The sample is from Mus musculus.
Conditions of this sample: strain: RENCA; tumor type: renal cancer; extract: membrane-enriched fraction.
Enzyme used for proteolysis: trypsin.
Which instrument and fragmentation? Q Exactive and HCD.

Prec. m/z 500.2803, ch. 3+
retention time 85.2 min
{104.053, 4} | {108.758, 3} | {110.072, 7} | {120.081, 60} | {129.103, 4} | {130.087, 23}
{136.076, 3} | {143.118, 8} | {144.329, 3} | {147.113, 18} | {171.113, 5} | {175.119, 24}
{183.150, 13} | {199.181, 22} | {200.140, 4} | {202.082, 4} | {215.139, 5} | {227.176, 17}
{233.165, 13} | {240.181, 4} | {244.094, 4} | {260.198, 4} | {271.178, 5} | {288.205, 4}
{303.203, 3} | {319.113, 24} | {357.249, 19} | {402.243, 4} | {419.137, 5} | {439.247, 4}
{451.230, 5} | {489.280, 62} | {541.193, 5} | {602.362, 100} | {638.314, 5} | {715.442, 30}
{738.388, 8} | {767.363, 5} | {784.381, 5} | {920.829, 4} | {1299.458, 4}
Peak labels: 175.119 is y1 | 199.181 is a2 | 202.082 is SN internal | 227.176 is b2 | 244.094 is EN internal | 271.178 is y2-NH3 | 288.205 is y2 | 402.243 is y3 | 489.280 is y4 | 602.362 is y5 | 638.314 is b6-NH3 | 715.442 is y6 | 767.363 is b7-NH3 | 784.381 is b7
Candidate peptides:
#1 LLAENNEIISNIR (prob. 99%)
PTMs: none; Elemental formula: C64H111N19O22; Monoisotopic mass: 1497.8151 Da; Precursor error: +2.6 ppm; Explained intensity: 53%; Protein: Alpha-mannosidase 2 (Man2a1, P27046); Species: Mus musculus; Order taken from the database: A3-E7